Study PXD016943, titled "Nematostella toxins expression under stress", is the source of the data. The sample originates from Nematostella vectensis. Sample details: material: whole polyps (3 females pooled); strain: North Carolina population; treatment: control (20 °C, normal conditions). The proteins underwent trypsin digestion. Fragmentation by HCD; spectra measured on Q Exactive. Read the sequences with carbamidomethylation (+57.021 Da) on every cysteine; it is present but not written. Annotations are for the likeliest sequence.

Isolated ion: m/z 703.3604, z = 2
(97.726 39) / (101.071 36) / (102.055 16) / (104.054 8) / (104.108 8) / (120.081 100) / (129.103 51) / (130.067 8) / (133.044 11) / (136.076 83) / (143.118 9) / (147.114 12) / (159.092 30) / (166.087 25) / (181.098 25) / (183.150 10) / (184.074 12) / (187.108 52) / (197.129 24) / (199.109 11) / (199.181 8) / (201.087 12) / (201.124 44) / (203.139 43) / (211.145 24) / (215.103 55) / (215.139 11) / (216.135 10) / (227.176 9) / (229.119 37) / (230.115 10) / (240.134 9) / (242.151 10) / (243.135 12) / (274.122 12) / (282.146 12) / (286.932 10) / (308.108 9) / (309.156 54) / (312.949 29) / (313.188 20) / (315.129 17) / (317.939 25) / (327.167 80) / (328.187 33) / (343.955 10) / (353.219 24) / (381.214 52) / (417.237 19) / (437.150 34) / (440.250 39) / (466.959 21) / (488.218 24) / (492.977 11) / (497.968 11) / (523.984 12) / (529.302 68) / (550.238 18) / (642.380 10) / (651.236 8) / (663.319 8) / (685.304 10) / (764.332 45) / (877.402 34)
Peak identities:
- 203.139: y2+
- 529.302: y5+
- 642.380: y6+
- 215.103: b2+
- 328.187: b3+
- 488.218: b4+
- 764.332: b6+
- 877.402: b7+
- 313.188: y3-H2O+
- 187.108: a2+
- 309.156: PTQ-H2O internal
- 327.167: PTQ internal
- 437.150: CFE internal
- 440.250: IPTQ internal
- 101.071: immonium Q
- 102.055: immonium E
- 120.081: immonium F
- 133.044: immonium C(cam)
Proposed sequence: DVLCFEIPTQIA (prob. 99%)
Mods: only the fixed ones | Monoisotopic mass: 1404.6959 Da | Bonds covered: 6 of 11 | Stretches of unproven order: D1-V2, F5-E6, P8-Q10, I11-A12